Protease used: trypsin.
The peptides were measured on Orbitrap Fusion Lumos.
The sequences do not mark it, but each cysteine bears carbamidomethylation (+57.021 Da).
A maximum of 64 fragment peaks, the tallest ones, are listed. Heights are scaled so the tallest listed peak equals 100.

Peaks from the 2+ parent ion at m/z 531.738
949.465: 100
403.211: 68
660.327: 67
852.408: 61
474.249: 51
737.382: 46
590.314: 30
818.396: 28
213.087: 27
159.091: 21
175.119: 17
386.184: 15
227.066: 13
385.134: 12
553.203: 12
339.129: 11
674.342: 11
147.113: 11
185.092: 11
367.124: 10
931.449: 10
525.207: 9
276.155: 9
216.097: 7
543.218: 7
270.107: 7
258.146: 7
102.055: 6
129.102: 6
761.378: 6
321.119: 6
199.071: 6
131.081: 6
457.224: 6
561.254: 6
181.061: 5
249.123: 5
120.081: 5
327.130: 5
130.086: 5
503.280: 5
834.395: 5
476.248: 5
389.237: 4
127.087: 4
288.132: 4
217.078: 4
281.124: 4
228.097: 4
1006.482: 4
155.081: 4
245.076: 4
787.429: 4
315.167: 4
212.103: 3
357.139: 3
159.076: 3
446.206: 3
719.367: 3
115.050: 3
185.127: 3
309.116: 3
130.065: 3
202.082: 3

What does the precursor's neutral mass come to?
1061.461 Da = 2 × (m/z − 1.00728).

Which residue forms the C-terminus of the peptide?
Arginine (R)

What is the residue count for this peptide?
Peptide length = 9 residues.

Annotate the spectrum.
y1+ +R	175.119
y3+ +PM	403.211
y4+ +A	474.249
y5+ +W	660.327
y6+ +T	761.378
y7+ +G	818.396
b2+ +ED	245.076
y3-NH3+	386.184
y4-NH3+	457.224
b2-H2O+	227.066
b4-H2O+	385.134
a1+	102.055
a2+	217.078
Imm-W	159.091

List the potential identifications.
1) EDGTWAPMR [0.99]

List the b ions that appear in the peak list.
b2.

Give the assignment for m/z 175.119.
The signal at m/z 175.119 corresponds to y1+, namely the last residue (R), charge 1+.

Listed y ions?
y1, y3, y4, y5, y6 and y7.